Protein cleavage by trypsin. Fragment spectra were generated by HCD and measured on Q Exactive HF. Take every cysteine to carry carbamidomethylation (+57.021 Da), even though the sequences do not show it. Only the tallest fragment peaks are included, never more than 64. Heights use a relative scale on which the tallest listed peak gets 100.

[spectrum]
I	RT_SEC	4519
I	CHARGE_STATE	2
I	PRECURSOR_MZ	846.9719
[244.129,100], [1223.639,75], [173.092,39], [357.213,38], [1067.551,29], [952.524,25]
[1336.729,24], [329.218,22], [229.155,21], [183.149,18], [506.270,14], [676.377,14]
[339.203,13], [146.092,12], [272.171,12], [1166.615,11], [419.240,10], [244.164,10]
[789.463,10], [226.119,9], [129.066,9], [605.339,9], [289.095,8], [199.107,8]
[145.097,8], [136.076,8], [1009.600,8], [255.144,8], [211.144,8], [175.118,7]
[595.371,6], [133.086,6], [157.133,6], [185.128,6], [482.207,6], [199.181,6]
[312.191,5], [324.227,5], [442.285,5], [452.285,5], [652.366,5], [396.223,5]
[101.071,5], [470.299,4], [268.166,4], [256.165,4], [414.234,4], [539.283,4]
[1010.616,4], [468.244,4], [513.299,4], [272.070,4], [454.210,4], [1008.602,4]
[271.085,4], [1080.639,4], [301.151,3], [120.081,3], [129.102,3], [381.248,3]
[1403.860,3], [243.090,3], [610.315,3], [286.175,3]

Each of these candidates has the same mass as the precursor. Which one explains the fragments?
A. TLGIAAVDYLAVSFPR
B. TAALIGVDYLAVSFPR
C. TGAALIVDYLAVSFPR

B, TAALIGVDYLAVSFPR.

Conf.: very high
Fragment annotation: y1 at 175.118, y2 at 272.171, y3 at 419.240, y4 at 506.270, y5 at 605.339, y6 at 676.377, y7 at 789.463, y8 at 952.524, y9 at 1067.551, y10 at 1166.615, y11 at 1223.639, y12 at 1336.729, b2 at 173.092, b3 at 244.129, b4 at 357.213, b5 at 470.299, y2-NH3 at 255.144, b3-H2O at 226.119, b4-H2O at 339.203, b5-H2O at 452.285, a2 at 145.097, a4 at 329.218, int AL-CO at 157.133, int AL at 185.128, int AAL at 256.165, immonium F at 120.081, immonium Y at 136.076